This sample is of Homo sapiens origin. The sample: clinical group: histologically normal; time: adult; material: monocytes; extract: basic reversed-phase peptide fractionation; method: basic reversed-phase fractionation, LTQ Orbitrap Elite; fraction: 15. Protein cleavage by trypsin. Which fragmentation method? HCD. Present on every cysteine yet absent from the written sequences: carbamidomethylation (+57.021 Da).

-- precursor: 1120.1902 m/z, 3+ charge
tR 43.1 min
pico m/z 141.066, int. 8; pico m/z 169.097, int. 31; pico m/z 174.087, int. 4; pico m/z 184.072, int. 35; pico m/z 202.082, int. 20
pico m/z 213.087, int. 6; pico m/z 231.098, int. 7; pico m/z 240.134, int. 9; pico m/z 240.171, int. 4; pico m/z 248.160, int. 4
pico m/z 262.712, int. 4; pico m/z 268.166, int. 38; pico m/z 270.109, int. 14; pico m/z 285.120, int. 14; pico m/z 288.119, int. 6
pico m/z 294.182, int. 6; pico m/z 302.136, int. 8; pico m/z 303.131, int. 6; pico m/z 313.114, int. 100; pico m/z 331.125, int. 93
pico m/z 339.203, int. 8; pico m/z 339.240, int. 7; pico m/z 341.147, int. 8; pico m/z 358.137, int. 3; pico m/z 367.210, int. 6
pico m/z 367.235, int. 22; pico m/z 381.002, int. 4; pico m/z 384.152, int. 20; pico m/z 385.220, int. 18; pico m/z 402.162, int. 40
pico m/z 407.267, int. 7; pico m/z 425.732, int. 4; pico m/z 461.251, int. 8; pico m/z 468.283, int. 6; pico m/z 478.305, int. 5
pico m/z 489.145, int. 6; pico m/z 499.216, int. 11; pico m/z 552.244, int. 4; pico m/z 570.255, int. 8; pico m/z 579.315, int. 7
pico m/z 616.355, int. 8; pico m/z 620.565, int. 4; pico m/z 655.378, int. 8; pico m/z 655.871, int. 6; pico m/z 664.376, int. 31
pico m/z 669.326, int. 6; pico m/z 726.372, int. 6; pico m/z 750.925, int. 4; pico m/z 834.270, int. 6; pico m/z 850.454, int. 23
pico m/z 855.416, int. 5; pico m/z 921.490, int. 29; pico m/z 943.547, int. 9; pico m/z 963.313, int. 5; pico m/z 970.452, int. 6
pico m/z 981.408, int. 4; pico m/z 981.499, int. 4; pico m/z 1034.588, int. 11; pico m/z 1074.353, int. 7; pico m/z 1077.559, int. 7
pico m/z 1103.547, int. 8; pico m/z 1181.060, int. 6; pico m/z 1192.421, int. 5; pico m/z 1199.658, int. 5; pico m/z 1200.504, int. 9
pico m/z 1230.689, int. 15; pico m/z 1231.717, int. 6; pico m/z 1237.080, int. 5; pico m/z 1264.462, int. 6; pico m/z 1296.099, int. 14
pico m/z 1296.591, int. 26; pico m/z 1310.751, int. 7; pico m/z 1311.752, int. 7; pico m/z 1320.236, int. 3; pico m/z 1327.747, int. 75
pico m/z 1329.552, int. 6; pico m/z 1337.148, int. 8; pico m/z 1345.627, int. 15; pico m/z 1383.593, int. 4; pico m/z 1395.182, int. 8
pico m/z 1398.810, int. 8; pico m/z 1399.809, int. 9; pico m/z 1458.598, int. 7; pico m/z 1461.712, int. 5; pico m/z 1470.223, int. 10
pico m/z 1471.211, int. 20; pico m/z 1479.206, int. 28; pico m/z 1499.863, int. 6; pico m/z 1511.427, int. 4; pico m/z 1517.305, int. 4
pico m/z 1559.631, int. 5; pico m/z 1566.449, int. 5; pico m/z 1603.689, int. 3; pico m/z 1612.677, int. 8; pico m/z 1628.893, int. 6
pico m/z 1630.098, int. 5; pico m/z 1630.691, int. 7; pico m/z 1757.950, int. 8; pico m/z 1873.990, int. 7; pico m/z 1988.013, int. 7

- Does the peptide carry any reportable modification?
  The answer is yes: carbamylation on the N-terminus.

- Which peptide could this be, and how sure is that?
  [+43.0058]-GTEAPAVVTEEEDDDEETAPPVIAPRPDHTK
Reliability: 99%

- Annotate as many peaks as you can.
  internal-AP (169.097), a2+ (174.087), b2-H2O+ (184.072), b2+ (202.082), internal-PD (213.087), internal-TE (231.098), internal-APA (240.134), y2+ (248.160), internal-PAV (268.166), internal-PPV (294.182), internal-TEA (302.136), a3+ (303.131), b3-H2O+ (313.114), b3+ (331.125), internal-APAV (339.203), y3-H2O+ (367.210), internal-PAVV (367.235), b4-H2O+ (384.152), y3+ (385.220), b4+ (402.162), internal-PPVI (407.267), y7++ (425.732), y8++ (461.251), internal-PAVVT (468.283), internal-PPVIA (478.305), internal-EEDD (489.145), b5+ (499.216), b6-H2O+ (552.244), b6+ (570.255), y12-H2O++ (655.378), y12-NH3++ (655.871), y12++ (664.376), b7+ (669.326), y7+ (850.454), y8+ (921.490), y9+ (1034.588), y21++ (1181.060), y11+ (1230.689), y23++ (1296.099), y23++ isotope (1296.591), y12+ (1327.747), y24++ (1345.627), y25++ (1395.182), y13+ (1398.810), y13+ isotope (1399.809), y27-H2O++ (1470.223), y27++ (1479.206), y15+ (1628.893), y16+ (1757.950)

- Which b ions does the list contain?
  b2, b3, b4, b5, b6 and b7.

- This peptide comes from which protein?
  Serine/threonine-protein kinase PAK 2 (PAK2, Q13177), residues 161 to 191.

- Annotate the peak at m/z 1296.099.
  That peak, m/z 1296.099, is y23++: the last 23 residues (TEEEDDDEETAPPVIAPRPDHTK), charge 2+.